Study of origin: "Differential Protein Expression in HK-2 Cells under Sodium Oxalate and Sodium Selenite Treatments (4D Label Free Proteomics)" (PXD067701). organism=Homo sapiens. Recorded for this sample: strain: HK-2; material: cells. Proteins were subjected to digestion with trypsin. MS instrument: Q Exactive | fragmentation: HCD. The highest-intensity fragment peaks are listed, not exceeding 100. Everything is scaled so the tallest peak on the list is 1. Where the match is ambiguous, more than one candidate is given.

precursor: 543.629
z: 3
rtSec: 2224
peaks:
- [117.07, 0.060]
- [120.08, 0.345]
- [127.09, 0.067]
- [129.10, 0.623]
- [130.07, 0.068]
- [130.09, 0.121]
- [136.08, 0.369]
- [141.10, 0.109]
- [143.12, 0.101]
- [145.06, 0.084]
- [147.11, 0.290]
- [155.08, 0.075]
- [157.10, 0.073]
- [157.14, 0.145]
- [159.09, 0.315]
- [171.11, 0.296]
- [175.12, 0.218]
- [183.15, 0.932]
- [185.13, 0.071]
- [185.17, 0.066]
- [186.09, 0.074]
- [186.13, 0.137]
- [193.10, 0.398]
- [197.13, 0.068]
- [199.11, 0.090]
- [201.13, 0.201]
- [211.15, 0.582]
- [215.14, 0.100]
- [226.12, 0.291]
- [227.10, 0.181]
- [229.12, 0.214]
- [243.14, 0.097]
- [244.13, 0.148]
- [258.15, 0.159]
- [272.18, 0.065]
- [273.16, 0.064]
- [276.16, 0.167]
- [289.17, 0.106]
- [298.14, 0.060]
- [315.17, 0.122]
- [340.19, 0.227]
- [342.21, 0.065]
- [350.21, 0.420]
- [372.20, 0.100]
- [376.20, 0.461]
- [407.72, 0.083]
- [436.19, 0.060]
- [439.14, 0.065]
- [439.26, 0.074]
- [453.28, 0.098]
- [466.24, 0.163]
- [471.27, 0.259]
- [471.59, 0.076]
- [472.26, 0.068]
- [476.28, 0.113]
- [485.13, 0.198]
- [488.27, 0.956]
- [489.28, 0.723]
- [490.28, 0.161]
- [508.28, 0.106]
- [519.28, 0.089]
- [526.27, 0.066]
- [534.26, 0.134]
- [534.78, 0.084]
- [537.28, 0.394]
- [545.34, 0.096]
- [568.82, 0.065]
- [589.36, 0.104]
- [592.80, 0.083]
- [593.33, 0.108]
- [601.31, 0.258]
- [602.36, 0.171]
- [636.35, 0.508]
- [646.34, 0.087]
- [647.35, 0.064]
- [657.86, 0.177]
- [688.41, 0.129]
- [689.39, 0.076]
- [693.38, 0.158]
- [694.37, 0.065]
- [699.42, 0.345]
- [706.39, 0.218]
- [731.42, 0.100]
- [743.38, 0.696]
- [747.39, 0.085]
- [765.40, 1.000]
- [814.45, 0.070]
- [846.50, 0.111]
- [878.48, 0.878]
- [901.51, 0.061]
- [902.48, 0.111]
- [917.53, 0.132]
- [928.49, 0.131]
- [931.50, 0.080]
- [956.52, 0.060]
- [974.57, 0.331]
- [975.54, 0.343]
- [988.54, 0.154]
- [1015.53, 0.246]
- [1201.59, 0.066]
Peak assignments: 147.11 y1; 276.16 y2; 436.19 y3; 646.34 y5; 743.38 y6; 372.20 y6++; 928.49 y8; 1015.53 y9; 508.28 y9++; 1201.59 y10; 601.31 y10++; 657.86 y11++; 693.38 y12++; 145.06 b2; 244.13 b3; 315.17 b4; 129.10 y1-H2O; 130.09 y1-NH3; 258.15 y2-H2O; 130.07 y2-NH3++; 592.80 y10-NH3++; 226.12 b3-H2O; 117.07 a2; 159.09 W immonium
Sequence: GSVAIWSGKPPIC(cam)EK
Estimated probability: 0.99
PTMs: carbamidomethylation on C13
Elemental formula: C73H117N19O21S
Monoisotopic mass: 1627.8392 Da
Intensity explained: 23%
Neutral mass: 1627.865 Da
Stretches of unproven order: G1-S2, G8-K9, P11-I12